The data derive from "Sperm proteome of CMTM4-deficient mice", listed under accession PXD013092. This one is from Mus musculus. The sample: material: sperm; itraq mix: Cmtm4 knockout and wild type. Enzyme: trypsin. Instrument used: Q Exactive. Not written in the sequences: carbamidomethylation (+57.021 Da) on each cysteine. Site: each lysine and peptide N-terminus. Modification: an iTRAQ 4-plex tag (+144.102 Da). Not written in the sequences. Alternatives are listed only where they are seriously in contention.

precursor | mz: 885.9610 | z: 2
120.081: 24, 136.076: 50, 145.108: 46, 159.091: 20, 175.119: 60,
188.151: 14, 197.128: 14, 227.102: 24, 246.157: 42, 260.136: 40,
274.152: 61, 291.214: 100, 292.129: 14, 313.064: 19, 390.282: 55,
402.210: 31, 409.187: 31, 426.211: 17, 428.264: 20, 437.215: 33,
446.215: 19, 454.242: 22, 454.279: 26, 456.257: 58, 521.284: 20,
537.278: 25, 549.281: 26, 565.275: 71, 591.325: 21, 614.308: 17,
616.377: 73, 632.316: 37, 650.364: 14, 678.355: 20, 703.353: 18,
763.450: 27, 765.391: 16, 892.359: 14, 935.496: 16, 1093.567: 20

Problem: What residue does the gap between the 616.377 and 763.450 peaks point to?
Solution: Measured gap 147.073 versus residue mass 147.068: a match to phenylalanine (F).

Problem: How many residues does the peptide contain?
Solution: Length: 13 residues.

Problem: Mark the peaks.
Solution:
  120.081 F immonium
  136.076 Y immonium
  145.108 intact tag
  227.102 internal PE
  246.157 a1
  274.152 b1
  291.214 y1
  292.129 internal YQ
  390.282 y2
  437.215 b2
  537.278 a3
  565.275 b3
  616.377 y4
  650.364 a4
  678.355 b4
  763.450 y5
  765.391 b5
  935.496 y7
  1093.567 y9

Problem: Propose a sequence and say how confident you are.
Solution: EYQISAGDFPEVK
Estimated probability: 99%

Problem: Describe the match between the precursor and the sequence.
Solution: Calc. m/z 885.9613, error -0.3 ppm.

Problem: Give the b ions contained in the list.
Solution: b1, b2, b3, b4 and b5.

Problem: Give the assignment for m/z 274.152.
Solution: The peak at m/z 274.152 comes from b1, that is, the first residue (E), charge 1+.